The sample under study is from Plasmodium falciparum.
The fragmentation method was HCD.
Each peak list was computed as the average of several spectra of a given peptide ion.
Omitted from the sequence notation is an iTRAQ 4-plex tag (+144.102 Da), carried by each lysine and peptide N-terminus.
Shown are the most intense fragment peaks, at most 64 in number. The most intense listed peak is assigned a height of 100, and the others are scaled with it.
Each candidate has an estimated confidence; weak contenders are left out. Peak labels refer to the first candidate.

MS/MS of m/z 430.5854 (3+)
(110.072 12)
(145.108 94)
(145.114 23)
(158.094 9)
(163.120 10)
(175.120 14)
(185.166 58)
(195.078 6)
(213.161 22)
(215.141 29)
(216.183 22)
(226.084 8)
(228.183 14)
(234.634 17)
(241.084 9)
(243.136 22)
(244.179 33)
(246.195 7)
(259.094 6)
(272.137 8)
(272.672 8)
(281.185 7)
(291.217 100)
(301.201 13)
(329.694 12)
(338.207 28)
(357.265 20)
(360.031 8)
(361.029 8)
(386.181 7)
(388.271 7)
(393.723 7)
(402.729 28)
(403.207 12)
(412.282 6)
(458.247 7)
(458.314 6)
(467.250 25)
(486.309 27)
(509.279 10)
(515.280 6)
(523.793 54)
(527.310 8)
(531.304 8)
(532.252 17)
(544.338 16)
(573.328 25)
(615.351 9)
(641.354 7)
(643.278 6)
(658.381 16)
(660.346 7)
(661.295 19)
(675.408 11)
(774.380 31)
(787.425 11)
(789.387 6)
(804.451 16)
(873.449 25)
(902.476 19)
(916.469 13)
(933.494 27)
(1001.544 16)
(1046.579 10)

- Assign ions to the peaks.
  291.217 (y1 +K), 281.185 (y3++ +NR), 675.408 (y4 +N), 338.207 (y4++), 804.451 (y5 +E), 402.729 (y5++), 933.494 (y6 +E), 467.250 (y6++), 1046.579 (y7 +L), 523.793 (y7++), 244.179 (b1 +V), 357.265 (b2 +L), 486.309 (b3 +E), 615.351 (b4 +E), 544.338 (y3-NH3), 272.672 (y3-NH3++), 658.381 (y4-NH3), 329.694 (y4-NH3++), 787.425 (y5-NH3), 393.723 (y5-H2O++), 916.469 (y6-NH3), 458.247 (y6-H2O++), 515.280 (y7-NH3++), 216.183 (a1), 458.314 (a3), 215.141 (internal LE-CO), 241.084 (internal EE-H2O), 243.136 (internal LE), 259.094 (internal EE), 145.108 (tag ion)

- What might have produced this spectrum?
  VLEENNRK
Probability correct: 99%

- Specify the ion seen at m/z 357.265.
  The annotation at m/z 357.265 is b2, which stands for the first 2 residues (VL), charge 1+.

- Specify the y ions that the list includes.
  y1, y3, y4, y5, y6 and y7.

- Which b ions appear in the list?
  b1, b2, b3 and b4.